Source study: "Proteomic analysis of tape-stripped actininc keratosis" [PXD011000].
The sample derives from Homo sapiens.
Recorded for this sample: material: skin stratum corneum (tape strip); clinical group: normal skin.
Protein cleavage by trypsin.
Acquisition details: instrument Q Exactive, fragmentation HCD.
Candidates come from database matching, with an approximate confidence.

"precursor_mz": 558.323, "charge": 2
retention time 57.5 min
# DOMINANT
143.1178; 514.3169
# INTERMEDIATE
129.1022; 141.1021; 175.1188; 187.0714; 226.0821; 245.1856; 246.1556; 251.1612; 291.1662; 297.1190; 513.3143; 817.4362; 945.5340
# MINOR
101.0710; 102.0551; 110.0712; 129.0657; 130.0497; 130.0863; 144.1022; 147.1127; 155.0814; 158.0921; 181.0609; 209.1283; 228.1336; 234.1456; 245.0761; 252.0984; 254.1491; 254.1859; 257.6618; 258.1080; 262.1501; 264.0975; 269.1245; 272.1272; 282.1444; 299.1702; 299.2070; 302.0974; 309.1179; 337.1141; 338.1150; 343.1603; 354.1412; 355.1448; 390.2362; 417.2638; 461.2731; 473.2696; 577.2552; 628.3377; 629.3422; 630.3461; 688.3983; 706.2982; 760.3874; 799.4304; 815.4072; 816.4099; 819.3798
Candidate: [Carbamidomethyl]-IKENLAVGSK
Match probability: 90%
Mods: carbamidomethylation on the N-terminus; Chemical formula: C48H86N14O16; Share of listed intensity explained: 39%; Protein match: Desmocollin-3 (DSC3, Q14574); Protein positions: 480-489; Species: Homo sapiens; Observed mass: 1114.631 Da; Order not shown by the fragments: N4-L5
Peak assignments: imm E = 102.0551 | y1-H2O+ = 129.1022 | y1-NH3+ = 130.0863 | a1+ = 143.1178 | y1+ = 147.1127 | int. AVG = 228.1336 | y2+ = 234.1456 | y3+ = 291.1662 | int. NLA = 299.1702 | b2+ = 299.2070 | y4+ = 390.2362 | y5+ = 461.2731 | y9++ = 473.2696 | y7+ = 688.3983 | y8-H2O+ = 799.4304 | y8+ = 817.4362 | y9+ = 945.5340